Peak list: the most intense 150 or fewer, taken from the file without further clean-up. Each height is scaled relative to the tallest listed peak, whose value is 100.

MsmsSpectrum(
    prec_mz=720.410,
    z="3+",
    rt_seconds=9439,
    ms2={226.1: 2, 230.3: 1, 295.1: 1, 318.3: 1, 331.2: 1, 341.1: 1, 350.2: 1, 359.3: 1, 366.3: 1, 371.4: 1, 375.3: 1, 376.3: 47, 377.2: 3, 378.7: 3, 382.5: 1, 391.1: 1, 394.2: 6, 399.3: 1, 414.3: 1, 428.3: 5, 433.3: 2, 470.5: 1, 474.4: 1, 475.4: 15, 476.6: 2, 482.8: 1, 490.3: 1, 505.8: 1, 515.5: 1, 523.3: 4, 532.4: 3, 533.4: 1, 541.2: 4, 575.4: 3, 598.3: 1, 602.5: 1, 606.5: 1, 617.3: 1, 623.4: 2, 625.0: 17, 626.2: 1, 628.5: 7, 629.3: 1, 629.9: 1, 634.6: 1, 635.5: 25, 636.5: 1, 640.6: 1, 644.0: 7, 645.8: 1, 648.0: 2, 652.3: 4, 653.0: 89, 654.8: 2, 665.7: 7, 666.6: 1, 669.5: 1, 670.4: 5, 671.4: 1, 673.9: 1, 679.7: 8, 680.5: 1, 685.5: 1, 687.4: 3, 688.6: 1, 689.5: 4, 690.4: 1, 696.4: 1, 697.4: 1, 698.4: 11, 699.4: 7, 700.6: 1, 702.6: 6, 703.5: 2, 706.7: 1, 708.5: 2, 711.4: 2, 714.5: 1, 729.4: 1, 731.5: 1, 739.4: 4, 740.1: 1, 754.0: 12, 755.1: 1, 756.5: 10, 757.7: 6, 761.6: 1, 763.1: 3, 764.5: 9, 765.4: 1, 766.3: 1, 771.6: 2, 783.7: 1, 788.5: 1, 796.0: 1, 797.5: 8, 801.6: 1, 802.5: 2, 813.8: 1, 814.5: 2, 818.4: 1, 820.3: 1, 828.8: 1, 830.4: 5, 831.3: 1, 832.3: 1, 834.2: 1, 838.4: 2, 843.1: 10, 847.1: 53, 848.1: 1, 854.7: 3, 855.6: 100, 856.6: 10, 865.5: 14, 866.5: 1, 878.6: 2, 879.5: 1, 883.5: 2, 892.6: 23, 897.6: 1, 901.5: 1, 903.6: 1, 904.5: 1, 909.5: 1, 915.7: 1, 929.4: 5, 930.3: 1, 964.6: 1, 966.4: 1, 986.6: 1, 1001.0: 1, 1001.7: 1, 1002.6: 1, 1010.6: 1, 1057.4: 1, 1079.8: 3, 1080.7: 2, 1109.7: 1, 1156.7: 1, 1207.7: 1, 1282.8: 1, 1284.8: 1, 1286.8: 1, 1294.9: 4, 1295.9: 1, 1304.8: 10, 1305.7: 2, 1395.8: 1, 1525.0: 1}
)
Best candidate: [+229.1629]-AITIAGVPQS[+27.9949]VTEC[+57.0215]VK[+229.1629]
Est. probability: 90%
Elemental formula: C89[13C]8H165N21[15N]2O29S | Calculated monoisotopic mass: 2158.2073 Da | Backbone bonds with an ion: 9 of 15 | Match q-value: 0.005 | Protein's organism: Homo sapiens | Neutral mass: 2158.208 Da | Stretches of unproven order: A1-I4, A5-G6, P8-Q9, S10-V11
Fragment matches: y1 = 376.3, y1 M+1 = 377.2, b7^2 = 428.3, y2 = 475.4, y2 M+1 = 476.6, b9^2 = 541.2, b4 = 628.5, y3 = 635.5, y3 M+1 = 636.5, y9-H2O^2 = 644.0, y9^2 = 653.0, b12-H2O^2 = 689.5, b12^2 = 698.4, y10^2 = 702.6, b13-H2O^2 = 754.0, b6 = 756.5, b6 M+1 = 757.7, b13^2 = 763.1, y4 = 764.5, y4 M+1 = 765.4, b14^2 = 843.1, b7 = 855.6, b7 M+1 = 856.6, y5 = 865.5, y5 M+1 = 866.5, b15^2 = 892.6, y7 = 1079.8, b11 = 1294.9, b11 M+1 = 1295.9, y9 = 1304.8, y9 M+1 = 1305.7

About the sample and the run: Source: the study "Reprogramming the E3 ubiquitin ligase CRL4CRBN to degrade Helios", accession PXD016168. Species of origin: Homo sapiens. Conditions of this sample: run type: fraction series; strain: Jurkat; material: cells; health: T-cell acute lymphoblastic leukemia cell line; time: 4 hours; tmt channels: vehicle (DMSO) x3, ALV1 1 µM, ALV2 1 µM; fraction: 14. The sample was digested using trypsin. Instrument used: Orbitrap Fusion Lumos. Fragmentation used: CID. Low-resolution MS/MS; allow 0.5 m/z on fragment masses.